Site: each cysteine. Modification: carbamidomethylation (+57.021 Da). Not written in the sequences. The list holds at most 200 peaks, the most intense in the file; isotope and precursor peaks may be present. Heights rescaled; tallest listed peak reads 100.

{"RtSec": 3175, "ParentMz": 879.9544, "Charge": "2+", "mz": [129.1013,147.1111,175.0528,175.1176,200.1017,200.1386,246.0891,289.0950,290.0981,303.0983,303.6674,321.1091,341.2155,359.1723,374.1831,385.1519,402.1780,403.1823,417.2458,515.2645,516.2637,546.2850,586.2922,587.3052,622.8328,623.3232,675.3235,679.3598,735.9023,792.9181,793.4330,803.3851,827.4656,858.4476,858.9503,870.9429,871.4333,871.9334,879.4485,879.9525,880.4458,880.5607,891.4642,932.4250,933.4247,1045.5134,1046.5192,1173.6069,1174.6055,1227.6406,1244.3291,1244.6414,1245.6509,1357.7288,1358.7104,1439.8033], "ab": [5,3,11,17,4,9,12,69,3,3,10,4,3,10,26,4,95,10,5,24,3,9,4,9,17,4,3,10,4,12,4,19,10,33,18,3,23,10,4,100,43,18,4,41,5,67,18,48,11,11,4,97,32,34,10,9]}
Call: (+43.01)-MNLIAKLEQEEIER, 0.90
Modified residues: carbamylation on the N-terminus
Chemical formula: C74H127N21O26S
Backbone bonds with an ion: 12 of 13
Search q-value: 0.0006
Residues whose order the peaks leave open: I12-E13
Fragment assignments: prec^2 = 879.9525; y10 = 1244.6414; b3 = 402.1780; b2 = 289.0950; y8 = 1045.5134; y9 = 1173.6069; y7 = 932.4250; y11 = 1357.7288; y10 13C = 1245.6509; a3 = 374.1831; b4 = 515.2645; prec-NH3^2 = 871.4333; y6 = 803.3851; y8 13C = 1046.5192; y1 = 175.1176; y10^2 = 622.8328; y13^2 = 792.9181; y10-NH3 = 1227.6406; y9 13C = 1174.6055; b1 = 175.0528; b3 13C = 403.1823; prec-NH3^2 13C = 871.9334; b7 = 827.4656; y11^2 = 679.3598; y9^2 = 587.3052; internal-AK = 200.1386; y4 = 546.2850; y7 13C = 933.4247; y3 = 417.2458; b3-NH3 = 385.1519; b5 = 586.2922; y12^2 = 735.9023; y5 = 675.3235; prec-H2O^2 = 870.9429; b2 13C = 290.0981; internal-NLI = 341.2155; b4 13C = 516.2637

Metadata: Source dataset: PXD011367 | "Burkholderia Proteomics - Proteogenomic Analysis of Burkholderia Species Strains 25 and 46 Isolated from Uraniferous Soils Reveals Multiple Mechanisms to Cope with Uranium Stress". The sample was prepared from Burkholderia sp. H5.7(2011). Cell pellets lysed in SDS buffer with freeze-thaw and bead beating; SDS-PAGE lanes cut into four sections, in-gel trypsin digestion; nanoLC C18 60 min gradient, Q Exactive HF data-dependent MS/MS; three technical replicates. The sample: strain: SRS-46; genome: SAMN08567954; material: cells; treatment: untreated (no uranium); dose: 0 µM uranium; time: 1 day; medium: 4 M medium with 0.04% yeast extract. The proteins underwent trypsin digestion.